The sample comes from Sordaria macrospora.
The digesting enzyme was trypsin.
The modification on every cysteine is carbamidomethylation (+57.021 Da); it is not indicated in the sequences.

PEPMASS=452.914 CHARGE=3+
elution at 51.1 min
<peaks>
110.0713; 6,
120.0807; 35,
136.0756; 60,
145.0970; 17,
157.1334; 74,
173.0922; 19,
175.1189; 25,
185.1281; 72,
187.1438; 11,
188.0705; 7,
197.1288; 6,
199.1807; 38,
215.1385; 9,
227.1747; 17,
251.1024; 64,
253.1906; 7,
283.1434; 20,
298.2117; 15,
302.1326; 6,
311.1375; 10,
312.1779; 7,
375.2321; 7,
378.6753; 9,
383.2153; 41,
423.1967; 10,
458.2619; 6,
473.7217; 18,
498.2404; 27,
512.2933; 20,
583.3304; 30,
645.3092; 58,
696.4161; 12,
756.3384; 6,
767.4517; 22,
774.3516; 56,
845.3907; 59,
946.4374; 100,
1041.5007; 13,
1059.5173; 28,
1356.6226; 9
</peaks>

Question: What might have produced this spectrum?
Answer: IALLTAEFDAHR (prob. 99%)

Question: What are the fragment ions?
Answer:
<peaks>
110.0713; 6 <Imm-H>,
120.0807; 35 <Imm-F>,
136.0756; 60 <?>,
145.0970; 17 <internal TA-CO>,
157.1334; 74 <a2>,
173.0922; 19 <internal TA>,
175.1189; 25 <y1>,
185.1281; 72 <b2>,
187.1438; 11 <internal LT-CO>,
188.0705; 7 <?>,
197.1288; 6 <internal LT-H2O>,
199.1807; 38 <internal LL-CO>,
215.1385; 9 <internal LT>,
227.1747; 17 <internal LL>,
251.1024; 64 <?>,
253.1906; 7 <?>,
283.1434; 20 <?>,
298.2117; 15 <b3>,
302.1326; 6 <internal TAE>,
311.1375; 10 <?>,
312.1779; 7 <y2>,
375.2321; 7 <?>,
378.6753; 9 <y6-H2O(2+)>,
383.2153; 41 <y3>,
423.1967; 10 <y7(2+)>,
458.2619; 6 <?>,
473.7217; 18 <y8(2+)>,
498.2404; 27 <y4>,
512.2933; 20 <?>,
583.3304; 30 <?>,
645.3092; 58 <y5>,
696.4161; 12 <?>,
756.3384; 6 <y6-H2O>,
767.4517; 22 <?>,
774.3516; 56 <y6>,
845.3907; 59 <y7>,
946.4374; 100 <y8>,
1041.5007; 13 <y9-H2O>,
1059.5173; 28 <y9>,
1356.6226; 9 <?>
</peaks>

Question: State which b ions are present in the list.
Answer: b2 and b3.

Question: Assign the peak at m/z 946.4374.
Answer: m/z 946.4374 is identified as y8, representing the last 8 residues (TAEFDAHR), charge 1+.

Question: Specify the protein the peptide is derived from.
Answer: CAP-Gly domain-containing protein (SMACR_00349, A0A8S8ZFD3), residues 434 to 445.